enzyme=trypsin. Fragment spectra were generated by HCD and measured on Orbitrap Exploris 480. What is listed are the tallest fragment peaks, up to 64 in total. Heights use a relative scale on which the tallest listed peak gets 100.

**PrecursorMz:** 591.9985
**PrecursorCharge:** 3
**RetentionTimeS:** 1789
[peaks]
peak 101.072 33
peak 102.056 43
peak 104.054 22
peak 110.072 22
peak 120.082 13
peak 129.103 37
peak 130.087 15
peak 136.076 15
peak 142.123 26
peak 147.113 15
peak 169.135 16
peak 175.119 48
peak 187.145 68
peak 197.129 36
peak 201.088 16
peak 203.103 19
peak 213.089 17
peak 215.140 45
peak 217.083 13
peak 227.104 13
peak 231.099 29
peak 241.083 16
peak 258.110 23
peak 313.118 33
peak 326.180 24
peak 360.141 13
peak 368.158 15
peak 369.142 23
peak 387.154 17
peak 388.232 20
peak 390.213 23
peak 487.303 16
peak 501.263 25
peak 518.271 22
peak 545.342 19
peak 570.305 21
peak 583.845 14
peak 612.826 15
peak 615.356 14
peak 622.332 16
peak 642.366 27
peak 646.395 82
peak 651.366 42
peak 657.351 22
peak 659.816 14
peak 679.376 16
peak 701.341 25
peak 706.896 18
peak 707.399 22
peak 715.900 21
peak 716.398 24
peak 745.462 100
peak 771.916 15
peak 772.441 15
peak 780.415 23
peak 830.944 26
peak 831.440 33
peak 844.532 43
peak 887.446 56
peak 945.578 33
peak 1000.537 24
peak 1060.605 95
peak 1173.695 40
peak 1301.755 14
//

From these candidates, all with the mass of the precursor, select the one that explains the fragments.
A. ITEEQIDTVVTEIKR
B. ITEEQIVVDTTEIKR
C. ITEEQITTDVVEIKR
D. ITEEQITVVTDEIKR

A, namely ITEEQIDTVVTEIKR.

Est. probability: 99%
Labelled peaks: 175.119 is y1, 545.342 is y4, 646.395 is y5, 745.462 is y6, 844.532 is y7, 945.578 is y8, 1060.605 is y9, 1173.695 is y10, 1301.755 is y11, 715.900 is y12^2, 780.415 is y13^2, 830.944 is y14^2, 215.140 is b2, 642.366 is y11-18^2, 706.896 is y12-18^2, 771.916 is y13-17^2, 197.129 is b2-18, 187.145 is a2, 203.103 is internal TE-28, 213.089 is internal TE-18, 217.083 is internal DT, 231.099 is internal TE, 258.110 is internal EQ, 360.141 is internal TEE, 369.142 is internal EEQ-18, 387.154 is internal EEQ, 101.072 is immonium Q, 102.056 is immonium E, 707.399 is y12-18^2+i, 716.398 is y12^2+i, 831.440 is y14^2+i